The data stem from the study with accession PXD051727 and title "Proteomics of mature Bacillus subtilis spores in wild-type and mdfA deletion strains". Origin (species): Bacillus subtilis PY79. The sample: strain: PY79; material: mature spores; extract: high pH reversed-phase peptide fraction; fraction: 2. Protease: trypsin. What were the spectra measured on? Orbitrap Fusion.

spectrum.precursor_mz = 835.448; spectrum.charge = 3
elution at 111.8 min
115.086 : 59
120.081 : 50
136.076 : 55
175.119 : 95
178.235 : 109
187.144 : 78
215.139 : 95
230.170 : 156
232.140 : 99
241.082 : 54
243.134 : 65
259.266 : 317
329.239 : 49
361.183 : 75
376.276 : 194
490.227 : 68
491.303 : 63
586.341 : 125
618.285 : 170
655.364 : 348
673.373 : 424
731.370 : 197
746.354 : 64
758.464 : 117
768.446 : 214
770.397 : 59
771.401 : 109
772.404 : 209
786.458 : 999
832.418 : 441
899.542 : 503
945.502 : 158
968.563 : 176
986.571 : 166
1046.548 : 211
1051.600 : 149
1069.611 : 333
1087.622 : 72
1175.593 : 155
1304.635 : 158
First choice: (+229.16)-VQESLISTLEETLTIQEEGR, 0.99
Mods: a TMT 6/10/11-plex tag on the N-terminus
Molecular formula: C104[13C]4H183N26[15N]O40
Monoisotopic mass: 2503.3220 Da
Intensity explained: 79%
Bond coverage: 18 of 19
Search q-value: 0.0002
Protein: Uncharacterized protein YaaN (yaaN, P37535)
Residues: 340-359
Species: Bacillus subtilis
Stretches of unproven order: Q2-E3
Ions assigned: 175.119: y1; 187.144: internal TL-CO; 215.139: internal TL; 230.170: cleaved tag; 232.140: y2; 243.134: internal LE; 329.239: b1; 361.183: y3; 490.227: y4; 586.341: b3; 618.285: y5; 655.364: b4-H2O; 673.373: b4; 731.370: y6; 758.464: a5; 768.446: b5-H2O; 786.458: b5; 832.418: y7; 899.542: b6; 945.502: y8; 968.563: b7-H2O; 986.571: b7; 1046.548: y9; 1069.611: b8-H2O; 1087.622: b8; 1175.593: y10; 1304.635: y11